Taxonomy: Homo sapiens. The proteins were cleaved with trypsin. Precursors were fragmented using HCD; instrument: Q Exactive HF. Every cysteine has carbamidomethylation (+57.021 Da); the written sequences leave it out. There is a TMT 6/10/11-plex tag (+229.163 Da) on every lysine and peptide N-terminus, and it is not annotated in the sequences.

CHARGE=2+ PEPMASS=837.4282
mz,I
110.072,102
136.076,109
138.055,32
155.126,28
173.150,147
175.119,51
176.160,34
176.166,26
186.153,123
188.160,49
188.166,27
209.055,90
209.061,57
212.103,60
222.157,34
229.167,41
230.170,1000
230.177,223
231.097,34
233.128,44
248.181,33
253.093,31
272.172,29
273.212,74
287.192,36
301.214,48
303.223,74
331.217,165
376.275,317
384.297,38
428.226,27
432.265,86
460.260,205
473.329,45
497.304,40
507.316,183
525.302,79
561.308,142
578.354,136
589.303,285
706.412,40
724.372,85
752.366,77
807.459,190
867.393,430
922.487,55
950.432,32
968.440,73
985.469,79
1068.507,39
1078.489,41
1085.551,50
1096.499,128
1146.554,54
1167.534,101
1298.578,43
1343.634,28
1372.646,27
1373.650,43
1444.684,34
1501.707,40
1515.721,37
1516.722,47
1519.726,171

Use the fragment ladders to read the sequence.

Taking the precursor at m/z 837.4282 with its charge of 2+, we get a neutral mass of 1672.842 Da.

Stepping through the y ions from the C-terminus, beginning from water plus a proton (19.018):
y1 376.275: +357.257 = K(+229.16)
y2 507.316: +131.041 = M
y3 578.354: +71.038 = A
y4 706.412: +128.058 = Q
y5 807.459: +101.047 = T
y6 922.487: +115.028 = D
y7 1085.551: +163.064 = Y
y9 1343.634: +258.083 = maybe E + E
The whole peptide (MH+) lies 330.22 above the last y ion, matching T with the terminal +229.16

b series, N-terminal end first, starting from the mass of a proton (1.007):
b1 331.217: +330.210 = T with the terminal +229.16
b2 460.260: +129.043 = E
b3 589.303: +129.043 = E
b4 752.366: +163.063 = Y
b5 867.393: +115.027 = D
b6 968.440: +101.047 = T
b7 1096.499: +128.059 = Q
b8 1167.534: +71.035 = A
b9 1298.578: +131.044 = M
(MH+ - H2O) less the final b ion: 357.26 = K(+229.16)

Spectrum assigned to TEEYDTQAMK (calc. 1672.838 Da).

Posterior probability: 99%
Fragment ions: 376.275 [y1 +K], 507.316 [y2 +M], 578.354 [y3 +A], 706.412 [y4 +Q], 807.459 [y5 +T], 922.487 [y6 +D], 1085.551 [y7 +Y], 1343.634 [y9 +EE], 331.217 [b1 +T], 460.260 [b2 +E], 589.303 [b3 +E], 752.366 [b4 +Y], 867.393 [b5 +D], 968.440 [b6 +T], 1096.499 [b7 +Q], 1167.534 [b8 +A], 1298.578 [b9 +M], 950.432 [b6-H2O], 1078.489 [b7-H2O], 303.223 [a1], 432.265 [a2], 561.308 [a3], 724.372 [a4], 1068.507 [a7], 136.076 [imm. Y], 230.170 [cleaved tag]